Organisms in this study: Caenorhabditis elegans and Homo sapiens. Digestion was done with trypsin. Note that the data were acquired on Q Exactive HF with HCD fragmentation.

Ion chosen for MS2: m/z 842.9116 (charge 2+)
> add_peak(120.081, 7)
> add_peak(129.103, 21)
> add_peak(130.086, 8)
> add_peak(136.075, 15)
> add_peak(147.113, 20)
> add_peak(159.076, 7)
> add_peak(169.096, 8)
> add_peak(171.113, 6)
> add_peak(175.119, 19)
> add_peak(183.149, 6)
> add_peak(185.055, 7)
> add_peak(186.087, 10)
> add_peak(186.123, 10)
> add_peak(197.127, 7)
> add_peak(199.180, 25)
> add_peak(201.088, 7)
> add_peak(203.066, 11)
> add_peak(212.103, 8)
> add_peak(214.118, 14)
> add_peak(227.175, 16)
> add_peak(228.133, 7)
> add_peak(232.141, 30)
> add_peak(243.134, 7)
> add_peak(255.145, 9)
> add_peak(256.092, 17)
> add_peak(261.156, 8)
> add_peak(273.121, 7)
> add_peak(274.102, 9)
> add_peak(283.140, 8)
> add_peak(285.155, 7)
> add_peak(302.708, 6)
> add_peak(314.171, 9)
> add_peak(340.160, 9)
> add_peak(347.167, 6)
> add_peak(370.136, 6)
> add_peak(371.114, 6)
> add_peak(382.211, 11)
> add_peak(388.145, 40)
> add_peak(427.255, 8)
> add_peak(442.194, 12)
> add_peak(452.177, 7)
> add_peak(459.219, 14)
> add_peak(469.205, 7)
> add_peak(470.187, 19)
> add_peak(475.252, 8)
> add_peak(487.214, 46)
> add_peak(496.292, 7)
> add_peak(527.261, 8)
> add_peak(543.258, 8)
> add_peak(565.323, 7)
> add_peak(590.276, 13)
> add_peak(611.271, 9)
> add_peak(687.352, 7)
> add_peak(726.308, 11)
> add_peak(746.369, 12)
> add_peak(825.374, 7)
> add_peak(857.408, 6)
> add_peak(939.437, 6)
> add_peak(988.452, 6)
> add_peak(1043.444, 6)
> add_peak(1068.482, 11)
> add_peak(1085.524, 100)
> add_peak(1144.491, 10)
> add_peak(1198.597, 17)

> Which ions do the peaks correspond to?
ion	m/z
y1	147.113
y2	261.156
y4	475.252
y5	590.276
y7	746.369
y9	988.452
y10	1085.524
y10^2+	543.258
y11	1198.597
b2	203.066
b3	274.102
b4	388.145
b5	487.214
b9	939.437
y1-H2O	129.103
y1-NH3	130.086
y8-NH3	857.408
y10-NH3	1068.482
b2-H2O	185.055
b3-H2O	256.092
b4-H2O	370.136
b4-NH3	371.114
b5-H2O	469.205
b5-NH3	470.187
a5	459.219
int(SA)	159.076
int(AN)	186.087
int(NV-CO)	186.123
int(PN)	212.103
int(NV)	214.118
int(SAN)	273.121
int(ANV)	285.155
int(PNQ)	340.160

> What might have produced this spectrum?
  DSANVIPNQGVDDVNK	0.99

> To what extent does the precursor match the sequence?
The computed m/z is 842.9105; the error is therefore +1.3 ppm.

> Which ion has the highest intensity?
That's y10 at m/z 1085.524, in other words the last 10 residues (PNQGVDDVNK), charge 1+.

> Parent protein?
Leucine-rich repeat flightless-interacting protein 2 (flap-1, Q8MQ17, Caenorhabditis elegans), residues 263 to 278.

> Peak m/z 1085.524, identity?
The peak at m/z 1085.524 comes from y10, that is, the last 10 residues (PNQGVDDVNK), charge 1+.